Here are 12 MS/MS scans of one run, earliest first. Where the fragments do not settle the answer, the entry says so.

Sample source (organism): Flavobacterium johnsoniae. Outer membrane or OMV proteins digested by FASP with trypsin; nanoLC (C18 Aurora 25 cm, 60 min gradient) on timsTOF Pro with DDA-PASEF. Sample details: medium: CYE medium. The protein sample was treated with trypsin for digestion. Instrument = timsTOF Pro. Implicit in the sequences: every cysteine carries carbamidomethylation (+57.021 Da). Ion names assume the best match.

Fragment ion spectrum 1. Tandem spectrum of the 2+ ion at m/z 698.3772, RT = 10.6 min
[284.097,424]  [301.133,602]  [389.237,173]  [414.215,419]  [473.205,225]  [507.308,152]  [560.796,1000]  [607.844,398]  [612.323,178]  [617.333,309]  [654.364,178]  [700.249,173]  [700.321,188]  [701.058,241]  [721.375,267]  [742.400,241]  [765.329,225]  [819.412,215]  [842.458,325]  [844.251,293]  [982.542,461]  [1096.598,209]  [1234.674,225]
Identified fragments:
389.237  y3 +IEK
654.364  y5 +QH
982.542  y8 +AEK
301.133  b2 +YH
414.215  b3 +L
742.400  b6 +AEK
560.796  b9++ +QHI
607.844  y10-H2O++
507.308  internal-KQHI
Candidates, best first:
  YHLAEKQHIEK (confidence 0.98)
Calculated monoisotopic mass: 1394.7306 Da
Precursor error: +6.6 ppm
Backbone bonds with an ion: 5 of 10
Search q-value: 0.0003
Residues whose order the peaks leave open: Y1-H2, A4-K6, Q7-H8, E10-K11

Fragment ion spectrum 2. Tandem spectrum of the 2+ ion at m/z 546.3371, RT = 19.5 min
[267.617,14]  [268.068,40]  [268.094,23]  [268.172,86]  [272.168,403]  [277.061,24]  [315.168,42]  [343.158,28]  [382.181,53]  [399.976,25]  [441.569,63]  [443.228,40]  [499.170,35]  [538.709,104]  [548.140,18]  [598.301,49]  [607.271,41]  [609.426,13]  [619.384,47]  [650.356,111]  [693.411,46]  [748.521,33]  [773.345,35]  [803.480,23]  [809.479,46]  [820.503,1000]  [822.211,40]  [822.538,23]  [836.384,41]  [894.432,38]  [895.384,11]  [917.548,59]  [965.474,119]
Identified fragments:
272.168  y2 +PR
820.503  b7
917.548  b8 +P
268.172  b2-NH3
803.480  b7-NH3
Candidates, best first:
  KRPLLPDPR (confidence 0.55)

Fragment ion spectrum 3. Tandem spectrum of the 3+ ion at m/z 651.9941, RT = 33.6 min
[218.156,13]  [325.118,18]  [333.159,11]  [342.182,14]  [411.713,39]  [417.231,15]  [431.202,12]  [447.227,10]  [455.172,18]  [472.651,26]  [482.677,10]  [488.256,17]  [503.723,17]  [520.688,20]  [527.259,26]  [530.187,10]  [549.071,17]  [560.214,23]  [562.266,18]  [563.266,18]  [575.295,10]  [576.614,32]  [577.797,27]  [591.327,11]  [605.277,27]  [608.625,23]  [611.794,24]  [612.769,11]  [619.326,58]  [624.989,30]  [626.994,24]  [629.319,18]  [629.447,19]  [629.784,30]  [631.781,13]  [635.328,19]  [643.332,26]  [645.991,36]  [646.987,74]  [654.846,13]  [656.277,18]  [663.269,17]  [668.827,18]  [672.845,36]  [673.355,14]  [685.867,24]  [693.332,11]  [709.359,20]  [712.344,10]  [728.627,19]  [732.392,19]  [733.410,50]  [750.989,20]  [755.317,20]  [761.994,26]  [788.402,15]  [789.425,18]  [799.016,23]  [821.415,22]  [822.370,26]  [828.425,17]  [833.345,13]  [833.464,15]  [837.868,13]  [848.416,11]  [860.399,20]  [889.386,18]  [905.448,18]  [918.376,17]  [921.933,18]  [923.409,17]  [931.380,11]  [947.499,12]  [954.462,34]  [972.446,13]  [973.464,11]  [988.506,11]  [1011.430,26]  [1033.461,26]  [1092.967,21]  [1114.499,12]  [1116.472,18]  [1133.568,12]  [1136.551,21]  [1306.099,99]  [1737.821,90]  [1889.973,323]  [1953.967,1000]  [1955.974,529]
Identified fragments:
447.227  y4
693.332  y6 +M[Oxidation]V
821.415  y7 +K
611.794  y11++
619.326  b5
732.392  b6 +I
833.464  b7 +T
417.231  b7++
1133.568  b10 +AND
1033.461  y9-NH3
860.399  b15-NH3++
591.327  a5
645.991  prec-H2O+++
Candidates, best first:
  RVEFSITANDKM[Oxidation]VNDAK (confidence 0.90)
Calculated monoisotopic mass: 1952.9626 Da
Precursor error: -1.1 ppm
Backbone bonds with an ion: 6 of 16
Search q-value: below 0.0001
Residues whose order the peaks leave open: R1-S5, A8-D10, M12-V13, N14-K17

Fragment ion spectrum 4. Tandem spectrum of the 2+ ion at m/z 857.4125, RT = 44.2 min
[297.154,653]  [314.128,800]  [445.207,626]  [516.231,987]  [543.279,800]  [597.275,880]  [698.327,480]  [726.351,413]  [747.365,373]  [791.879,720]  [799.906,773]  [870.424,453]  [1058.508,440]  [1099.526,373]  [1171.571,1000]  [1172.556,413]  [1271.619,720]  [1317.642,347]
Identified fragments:
698.327  y6
870.424  y8 +TA
1171.571  y11 +AET
543.279  b5
1317.642  b13
791.879  y15-NH3++
297.154  b3-H2O
1099.526  b11-H2O
Candidates, best first:
  NISEVAETTATAEYSK (confidence 0.90)
Calculated monoisotopic mass: 1712.8105 Da
Precursor error: -0.0 ppm
Backbone bonds with an ion: 4 of 15
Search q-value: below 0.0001
Residues whose order the peaks leave open: N1-V5, A6-T8, T9-A10, T11-E13, Y14-K16

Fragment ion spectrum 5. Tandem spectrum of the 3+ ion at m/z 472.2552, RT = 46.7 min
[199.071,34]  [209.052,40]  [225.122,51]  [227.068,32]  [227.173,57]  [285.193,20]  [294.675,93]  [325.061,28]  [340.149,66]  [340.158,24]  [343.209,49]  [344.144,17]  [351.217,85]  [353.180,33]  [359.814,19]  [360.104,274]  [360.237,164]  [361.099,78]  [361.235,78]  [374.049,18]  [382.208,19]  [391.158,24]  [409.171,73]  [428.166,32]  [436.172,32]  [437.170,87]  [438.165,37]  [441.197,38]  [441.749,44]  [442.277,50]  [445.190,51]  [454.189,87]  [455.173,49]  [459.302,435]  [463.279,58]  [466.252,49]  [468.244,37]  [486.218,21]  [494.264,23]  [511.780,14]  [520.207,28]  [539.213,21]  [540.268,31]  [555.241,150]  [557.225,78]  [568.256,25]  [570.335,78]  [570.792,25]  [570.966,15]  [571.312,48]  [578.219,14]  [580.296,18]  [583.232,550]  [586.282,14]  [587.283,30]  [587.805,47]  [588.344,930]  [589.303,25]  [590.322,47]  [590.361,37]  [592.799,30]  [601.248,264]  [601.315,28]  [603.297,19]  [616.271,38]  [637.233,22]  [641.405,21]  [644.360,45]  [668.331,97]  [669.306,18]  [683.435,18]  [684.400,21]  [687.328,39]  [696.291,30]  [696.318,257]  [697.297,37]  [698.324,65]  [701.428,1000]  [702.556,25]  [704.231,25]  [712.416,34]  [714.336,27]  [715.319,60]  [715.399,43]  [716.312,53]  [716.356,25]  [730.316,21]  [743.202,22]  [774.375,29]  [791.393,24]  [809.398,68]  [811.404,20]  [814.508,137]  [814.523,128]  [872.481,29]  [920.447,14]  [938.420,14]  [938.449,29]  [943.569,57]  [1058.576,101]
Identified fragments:
360.237  y3 +GKR
459.302  y4 +V
588.344  y5 +E
294.675  y5++
701.428  y6 +I
351.217  y6++
814.508  y7 +I
943.569  y8 +E
1058.576  y9 +D
601.248  b5
714.336  b6 +I
343.209  y3-NH3
442.277  y4-NH3
570.335  y5-H2O
571.312  y5-NH3
684.400  y6-NH3
463.279  y8-H2O++
225.122  b2-NH3
340.149  b3-NH3
454.189  b4-H2O
455.173  b4-NH3
583.232  b5-H2O
696.318  b6-H2O
697.297  b6-NH3
809.398  b7-H2O
938.449  b8-H2O
466.252  prec-H2O+++
227.173  internal-II
285.193  internal-VGK
344.144  internal-IDD
360.104  internal-DDE
Candidates, best first:
  QIDDEIIEVGKR (confidence 0.99)
Calculated monoisotopic mass: 1413.7464 Da
Precursor error: -1.8 ppm
Backbone bonds with an ion: 7 of 11
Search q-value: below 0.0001
Residues whose order the peaks leave open: Q1-D3, G10-R12

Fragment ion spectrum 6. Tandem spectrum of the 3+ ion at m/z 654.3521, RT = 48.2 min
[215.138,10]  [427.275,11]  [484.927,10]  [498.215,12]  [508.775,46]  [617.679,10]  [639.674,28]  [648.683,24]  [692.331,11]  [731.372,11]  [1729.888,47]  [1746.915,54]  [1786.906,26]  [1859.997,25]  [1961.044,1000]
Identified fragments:
508.775  y8++
1746.915  y15
1859.997  y16 +I
215.138  b2 +TI
1786.906  b16
427.275  y3-NH3
1729.888  y15-NH3
648.683  prec-NH3+++
1961.044  prec
Candidates, best first:
  TISATSIRDEENTVLRR (confidence 0.90)
Calculated monoisotopic mass: 1960.0338 Da
Precursor error: +0.4 ppm
Backbone bonds with an ion: 4 of 16
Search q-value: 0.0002
Residues whose order the peaks leave open: S3-D9, E10-R16

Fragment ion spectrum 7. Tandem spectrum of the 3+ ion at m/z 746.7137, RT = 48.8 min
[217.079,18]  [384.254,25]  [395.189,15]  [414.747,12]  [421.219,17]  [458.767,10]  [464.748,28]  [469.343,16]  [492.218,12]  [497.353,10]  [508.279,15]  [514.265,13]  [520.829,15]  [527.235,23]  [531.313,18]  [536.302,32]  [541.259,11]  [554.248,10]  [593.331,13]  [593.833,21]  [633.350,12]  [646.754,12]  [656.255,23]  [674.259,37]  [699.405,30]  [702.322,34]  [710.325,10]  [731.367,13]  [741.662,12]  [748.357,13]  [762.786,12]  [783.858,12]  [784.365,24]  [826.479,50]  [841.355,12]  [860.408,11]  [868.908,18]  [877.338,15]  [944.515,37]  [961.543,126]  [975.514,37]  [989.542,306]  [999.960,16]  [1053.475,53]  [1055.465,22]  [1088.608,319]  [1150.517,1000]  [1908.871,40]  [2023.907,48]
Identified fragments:
1053.475  y9
527.235  y9++
1150.517  y10 +P
384.254  b4
497.353  b5 +L
826.479  b8 +TNN
989.542  b9 +Y
1088.608  b10 +V
593.331  b11++ +P
1908.871  y17-NH3
536.302  b10-NH3++
633.350  b12-NH3++
961.543  a9
395.189  internal-PPAE
Candidates, best first:
  KIAALTNNYVPPAEACNTYK (confidence 0.90)
Calculated monoisotopic mass: 2237.1151 Da
Precursor error: +1.9 ppm
Backbone bonds with an ion: 6 of 19
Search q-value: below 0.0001
Residues whose order the peaks leave open: K1-A4, T6-N8, P12-K20

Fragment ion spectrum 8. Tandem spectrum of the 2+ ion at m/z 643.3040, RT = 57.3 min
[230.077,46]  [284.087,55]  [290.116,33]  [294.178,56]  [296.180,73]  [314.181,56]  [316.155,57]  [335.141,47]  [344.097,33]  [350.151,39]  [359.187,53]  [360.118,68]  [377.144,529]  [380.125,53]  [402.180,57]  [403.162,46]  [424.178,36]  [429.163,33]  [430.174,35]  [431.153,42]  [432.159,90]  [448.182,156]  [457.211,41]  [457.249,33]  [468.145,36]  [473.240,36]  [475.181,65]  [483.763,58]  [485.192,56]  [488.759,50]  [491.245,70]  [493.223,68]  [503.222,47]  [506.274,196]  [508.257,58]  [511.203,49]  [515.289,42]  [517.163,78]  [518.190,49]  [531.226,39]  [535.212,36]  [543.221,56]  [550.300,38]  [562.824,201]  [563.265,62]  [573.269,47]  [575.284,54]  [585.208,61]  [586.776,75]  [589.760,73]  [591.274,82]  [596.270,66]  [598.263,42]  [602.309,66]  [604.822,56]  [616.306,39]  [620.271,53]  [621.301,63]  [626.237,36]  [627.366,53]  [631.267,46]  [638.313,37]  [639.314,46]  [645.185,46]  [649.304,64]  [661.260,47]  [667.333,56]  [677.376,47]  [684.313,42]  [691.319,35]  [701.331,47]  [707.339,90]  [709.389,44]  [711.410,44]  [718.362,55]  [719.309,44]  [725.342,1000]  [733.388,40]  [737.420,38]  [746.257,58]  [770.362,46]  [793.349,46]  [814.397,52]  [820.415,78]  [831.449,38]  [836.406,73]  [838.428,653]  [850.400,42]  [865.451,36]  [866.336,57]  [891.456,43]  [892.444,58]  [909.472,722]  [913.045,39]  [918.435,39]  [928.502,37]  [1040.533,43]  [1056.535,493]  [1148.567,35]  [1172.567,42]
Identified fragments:
491.245  y4
638.313  y5 +F
725.342  y6 +S
838.428  y7 +L
909.472  y8 +A
1056.535  y9 +F
230.077  b2 +ND
377.144  b3 +F
448.182  b4 +A
707.339  y6-H2O
820.415  y7-H2O
891.456  y8-H2O
892.444  y8-NH3
360.118  b3-NH3
430.174  b4-H2O
431.153  b4-NH3
631.267  b6-NH3
Candidates, best first:
  NDFALSFNETK (confidence 0.99)
Calculated monoisotopic mass: 1284.5986 Da
Precursor error: -4.0 ppm
Backbone bonds with an ion: 6 of 10
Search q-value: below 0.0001
Residues whose order the peaks leave open: N1-D2, N8-K11

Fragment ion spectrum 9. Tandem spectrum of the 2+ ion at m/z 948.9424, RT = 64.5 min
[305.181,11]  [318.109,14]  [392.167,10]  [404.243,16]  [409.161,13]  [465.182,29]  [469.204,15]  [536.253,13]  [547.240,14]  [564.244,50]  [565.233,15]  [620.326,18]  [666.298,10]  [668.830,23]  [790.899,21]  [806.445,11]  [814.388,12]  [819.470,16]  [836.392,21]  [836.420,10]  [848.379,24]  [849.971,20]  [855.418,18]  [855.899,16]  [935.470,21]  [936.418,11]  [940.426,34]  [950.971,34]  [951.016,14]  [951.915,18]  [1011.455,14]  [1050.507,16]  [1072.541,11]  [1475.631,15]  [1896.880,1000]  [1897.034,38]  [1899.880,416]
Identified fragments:
305.181  y3 +TGK
404.243  y4 +V
620.326  y6 +SE
836.392  y8 +DT
935.470  y9 +V
1072.541  y10 +H
318.109  b3 +GME
465.182  b4 +F
564.244  b5 +V
1475.631  b13-H2O
536.253  a5
940.426  prec-NH3++
1896.880  prec
Candidates, best first:
  GMEFVFNHVDTSEVTGK (confidence 0.90)
Calculated monoisotopic mass: 1895.8724 Da
Precursor error: -1.1 ppm
Backbone bonds with an ion: 9 of 16
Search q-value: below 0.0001
Residues whose order the peaks leave open: G1-E3, F6-N7, D10-T11, S12-E13, T15-K17

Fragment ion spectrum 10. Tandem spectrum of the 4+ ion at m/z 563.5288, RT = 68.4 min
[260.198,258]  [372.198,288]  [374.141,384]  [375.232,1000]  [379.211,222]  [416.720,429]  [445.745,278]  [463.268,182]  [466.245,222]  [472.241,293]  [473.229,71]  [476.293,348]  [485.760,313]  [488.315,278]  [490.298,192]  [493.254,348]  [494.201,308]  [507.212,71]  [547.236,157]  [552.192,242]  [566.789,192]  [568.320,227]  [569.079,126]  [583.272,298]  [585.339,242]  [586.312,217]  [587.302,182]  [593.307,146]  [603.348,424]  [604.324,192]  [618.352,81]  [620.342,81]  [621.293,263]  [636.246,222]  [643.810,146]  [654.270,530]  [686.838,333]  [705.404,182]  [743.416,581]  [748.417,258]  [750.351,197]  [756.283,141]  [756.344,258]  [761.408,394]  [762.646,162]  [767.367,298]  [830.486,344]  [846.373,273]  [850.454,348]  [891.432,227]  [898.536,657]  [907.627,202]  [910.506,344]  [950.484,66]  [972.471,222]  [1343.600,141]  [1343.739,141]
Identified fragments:
375.232  y3 +SIR
488.315  y4 +L
603.348  y5 +D
761.408  y7 +GT
850.454  b7
643.810  b11++
1343.600  b12 +G
585.339  y5-H2O
586.312  y5-NH3
743.416  y7-H2O
372.198  y7-H2O++
891.432  y8-NH3
445.745  y8-H2O++
750.351  y14-NH3++
604.324  b5-H2O
416.720  b7-H2O++
Candidates, best first:
  EKHNLLDYDASGFGTDLSIR (confidence 0.90)
Calculated monoisotopic mass: 2250.0917 Da
Precursor error: -2.5 ppm
Backbone bonds with an ion: 7 of 19
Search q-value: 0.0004
Residues whose order the peaks leave open: E1-D7, Y8-S11, G14-T15, S18-R20

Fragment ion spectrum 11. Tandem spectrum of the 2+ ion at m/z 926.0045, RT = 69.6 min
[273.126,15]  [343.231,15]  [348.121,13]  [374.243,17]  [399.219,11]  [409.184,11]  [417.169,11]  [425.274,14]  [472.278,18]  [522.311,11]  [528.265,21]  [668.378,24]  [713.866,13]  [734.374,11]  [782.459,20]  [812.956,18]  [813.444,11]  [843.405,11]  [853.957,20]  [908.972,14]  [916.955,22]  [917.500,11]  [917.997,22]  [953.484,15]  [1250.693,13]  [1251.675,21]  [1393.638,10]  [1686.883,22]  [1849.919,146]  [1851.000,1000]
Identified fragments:
374.243  y3 +NIK
668.378  y5 +FF
1250.693  y10
343.231  b3 +TKL
472.278  b4 +E
1686.883  b14-H2O
917.500  prec-NH3++
1851.000  prec
917.997  prec-NH3++ isotope
Candidates, best first:
  TKLEEQQNVLFFNIK (confidence 0.90)
Calculated monoisotopic mass: 1849.9938 Da
Precursor error: +0.3 ppm
Backbone bonds with an ion: 5 of 14
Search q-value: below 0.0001
Residues whose order the peaks leave open: T1-L3, Q6-L10, N13-K15

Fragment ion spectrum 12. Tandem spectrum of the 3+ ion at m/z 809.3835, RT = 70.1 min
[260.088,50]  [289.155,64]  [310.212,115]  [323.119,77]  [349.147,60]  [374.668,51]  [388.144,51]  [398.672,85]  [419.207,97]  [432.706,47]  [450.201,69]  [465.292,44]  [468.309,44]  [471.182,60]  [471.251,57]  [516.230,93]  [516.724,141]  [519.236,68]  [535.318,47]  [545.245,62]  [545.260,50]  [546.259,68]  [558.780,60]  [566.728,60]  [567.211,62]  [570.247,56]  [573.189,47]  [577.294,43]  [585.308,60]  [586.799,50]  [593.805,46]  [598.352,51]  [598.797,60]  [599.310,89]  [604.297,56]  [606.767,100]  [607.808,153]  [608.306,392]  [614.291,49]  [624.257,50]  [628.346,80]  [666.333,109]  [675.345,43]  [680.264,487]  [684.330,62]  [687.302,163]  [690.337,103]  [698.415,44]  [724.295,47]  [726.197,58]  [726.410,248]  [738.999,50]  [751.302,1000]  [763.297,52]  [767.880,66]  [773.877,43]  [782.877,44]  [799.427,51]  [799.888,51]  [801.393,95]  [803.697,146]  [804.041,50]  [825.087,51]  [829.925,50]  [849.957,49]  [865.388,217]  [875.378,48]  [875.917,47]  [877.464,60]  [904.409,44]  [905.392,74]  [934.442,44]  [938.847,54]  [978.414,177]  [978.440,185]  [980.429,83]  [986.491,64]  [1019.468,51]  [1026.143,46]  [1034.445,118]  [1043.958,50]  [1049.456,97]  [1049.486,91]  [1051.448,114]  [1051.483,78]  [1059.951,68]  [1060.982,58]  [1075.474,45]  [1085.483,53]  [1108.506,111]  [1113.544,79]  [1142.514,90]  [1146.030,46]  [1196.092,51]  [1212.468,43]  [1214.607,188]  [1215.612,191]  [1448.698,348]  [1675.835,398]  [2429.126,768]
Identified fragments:
680.264  y5
751.302  y6 +A
978.440  y8 +NL
1049.456  y9 +A
606.767  y10++ +Y
310.212  b3 +VPI
726.410  b7
1113.544  b12
1214.607  b13 +T
1448.698  b15 +YA
1675.835  b17 +NL
687.302  y6-CH4SO
516.230  y9-H2O++
516.724  y9-NH3++
803.697  prec-NH3+++
260.088  internal-SGD
349.147  internal-YAN
1215.612  b13 isotope
Candidates, best first:
  VPIPGYVGASGDTYANLADM[Oxidation]ENR (confidence 0.90)
Calculated monoisotopic mass: 2425.1220 Da
Precursor error: +2.8 ppm
Backbone bonds with an ion: 8 of 22
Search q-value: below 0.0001
Residues whose order the peaks leave open: V1-I3, P4-V7, G8-D12, N16-L17, D19-R23